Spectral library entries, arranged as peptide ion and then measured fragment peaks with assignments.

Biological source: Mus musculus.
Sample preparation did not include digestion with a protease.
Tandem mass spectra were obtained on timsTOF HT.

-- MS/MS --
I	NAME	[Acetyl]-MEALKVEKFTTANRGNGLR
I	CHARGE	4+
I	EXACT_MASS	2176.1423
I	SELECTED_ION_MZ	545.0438
303.1009,29.5% <b2>
345.7135,23.7%
355.1901,15.9%
374.1393,15.0% <b3>
385.2034,20.3% <y7-NH3²⁺>
479.7610,40.6% <y9²⁺>
480.2646,44.7% <y9²⁺+i>
497.2787,19.8%
515.8199,16.9%
520.5107,14.9%
522.3008,14.0%
530.2896,100.0% <y10²⁺>
540.5417,16.1% <parent-H2O⁴⁺>
541.2687,14.1%
541.2778,16.9%
541.3373,18.1%
564.3223,14.1% <y15³⁺>
564.3304,17.3%
564.9838,33.3%
596.6661,15.4%
602.0121,27.4% <y16³⁺>
602.3587,18.3%
602.3718,14.6%
603.8190,88.5% <y11²⁺>
625.6925,23.2% <y17³⁺>
626.0243,45.8% <y17³⁺+i>
626.0372,19.9%
649.9912,22.5%
662.6985,34.5%
663.3688,41.9%
667.8688,41.9% <y12²⁺>
668.7051,90.5% <y18³⁺>
669.3899,18.4%
732.3909,60.9% <y13²⁺>
732.8831,26.2%
781.9279,79.3% <y14²⁺>
845.9731,48.5% <y15²⁺>
846.4647,21.7%
886.4698,15.3%
902.5128,16.9% <y16²⁺>
How sure: 99%

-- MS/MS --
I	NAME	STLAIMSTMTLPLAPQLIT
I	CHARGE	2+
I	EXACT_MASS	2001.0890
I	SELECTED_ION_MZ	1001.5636
226.1176,13.0% <internal PQ>
284.1589,6.7% <b3-H2O>
311.2070,6.0%
339.2021,48.4% <internal PQL>
373.2077,31.5% <b4>
410.2403,9.4% <internal LAPQ>
424.2920,9.8%
452.2879,43.0% <internal PQLI>
458.2961,5.5% <a5>
468.2820,8.1% <b5-H2O>
486.2936,30.6% <b5>
507.2936,19.6% <internal PLAPQ>
523.3267,10.6%
571.3470,96.6% <y5>
592.3815,6.8%
599.3239,7.0% <b6-H2O>
617.3328,24.8% <b6>
620.3779,34.2% <internal PLAPQL>
642.3851,19.6% <y6>
656.3687,5.7%
686.3571,8.5% <b7-H2O>
704.3666,11.4% <b7>
705.4696,5.8%
733.4625,50.2%
769.3936,10.5%
787.4031,16.3% <b8-H2O>
805.4101,12.0% <b8>
834.5105,9.5% <y8-H2O>
846.5485,6.3%
852.5195,100.0% <y8>
918.4434,14.3% <b9-H2O>
936.4563,8.9% <b9>
946.4788,5.5%
947.5952,6.3% <y9-H2O>
965.6000,7.7% <y9>
1019.4883,23.2% <b10-H2O>
1037.5005,12.2% <b10>
1114.5598,7.9%
1132.5726,26.0% <b11-H2O>
1150.5826,6.8% <b11>
How sure: 90%